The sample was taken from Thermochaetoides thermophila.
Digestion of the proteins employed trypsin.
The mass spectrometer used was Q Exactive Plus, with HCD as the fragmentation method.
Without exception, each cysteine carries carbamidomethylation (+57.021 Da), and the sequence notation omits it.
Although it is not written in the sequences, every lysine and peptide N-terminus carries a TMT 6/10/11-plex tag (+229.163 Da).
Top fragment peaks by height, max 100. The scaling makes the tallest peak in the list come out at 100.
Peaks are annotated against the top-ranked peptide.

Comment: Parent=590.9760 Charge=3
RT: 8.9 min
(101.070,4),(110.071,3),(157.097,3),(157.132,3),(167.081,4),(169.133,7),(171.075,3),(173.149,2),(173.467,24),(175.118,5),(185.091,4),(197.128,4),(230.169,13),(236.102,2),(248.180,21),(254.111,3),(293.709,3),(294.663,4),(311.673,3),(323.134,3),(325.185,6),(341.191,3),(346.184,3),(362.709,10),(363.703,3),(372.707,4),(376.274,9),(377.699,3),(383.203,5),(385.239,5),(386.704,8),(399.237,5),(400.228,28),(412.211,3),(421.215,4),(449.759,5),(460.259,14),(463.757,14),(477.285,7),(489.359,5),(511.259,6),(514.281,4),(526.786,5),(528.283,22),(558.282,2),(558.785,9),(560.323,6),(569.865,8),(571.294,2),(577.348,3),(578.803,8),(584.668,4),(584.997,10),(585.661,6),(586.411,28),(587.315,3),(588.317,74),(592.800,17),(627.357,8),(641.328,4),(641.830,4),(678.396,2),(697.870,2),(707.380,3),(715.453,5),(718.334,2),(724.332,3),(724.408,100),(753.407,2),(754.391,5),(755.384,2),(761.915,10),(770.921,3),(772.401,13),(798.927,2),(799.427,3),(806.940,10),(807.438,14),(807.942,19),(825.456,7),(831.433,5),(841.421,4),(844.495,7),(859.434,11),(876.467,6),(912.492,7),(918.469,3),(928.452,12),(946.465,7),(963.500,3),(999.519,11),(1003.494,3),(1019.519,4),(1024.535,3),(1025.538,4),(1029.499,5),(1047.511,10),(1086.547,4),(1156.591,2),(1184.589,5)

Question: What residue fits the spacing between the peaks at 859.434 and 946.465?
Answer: The step is 87.031; serine (S) has residue mass 87.032 and matches it.

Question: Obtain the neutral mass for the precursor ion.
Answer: In daltons, 1769.906, from (m/z − 1.00728) × 3.

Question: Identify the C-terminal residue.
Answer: Arginine, i.e. R.

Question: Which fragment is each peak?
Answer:
y1+: 175.118
y4+: 400.228
y5+: 528.283
y6+: 627.357
y7+: 724.408
y7++: 362.709
y8+: 825.456
y9+: 912.492
y10+: 999.519
y11+: 1086.547
b2+: 460.259
b3+: 588.317
b5+: 772.401
b6+: 859.434
b7+: 946.465
b8+: 1047.511
y4-NH3+: 383.203
y5-NH3+: 511.259
y7-NH3+: 707.380
y8-H2O+: 807.438
b3-NH3+: 571.294
b5-H2O+: 754.391
b6-H2O+: 841.421
b7-H2O+: 928.452
b8-H2O+: 1029.499
a3+: 560.323
a7+: 918.469
a8+: 1019.519
internal-PS-CO: 157.097
internal-PS-H2O: 167.081
internal-PV-CO: 169.133
internal-PS: 185.091
internal-PV: 197.128
internal-PVQ: 325.185
imm(Q): 101.070
cleaved tag: 230.169

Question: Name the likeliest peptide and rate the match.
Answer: TEQPSSSTPVQPAGR
Estimated confidence: near certain
Alternatives: none

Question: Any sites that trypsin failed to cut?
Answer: No missed sites.

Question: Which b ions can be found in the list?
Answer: b2, b3, b5, b6, b7 and b8.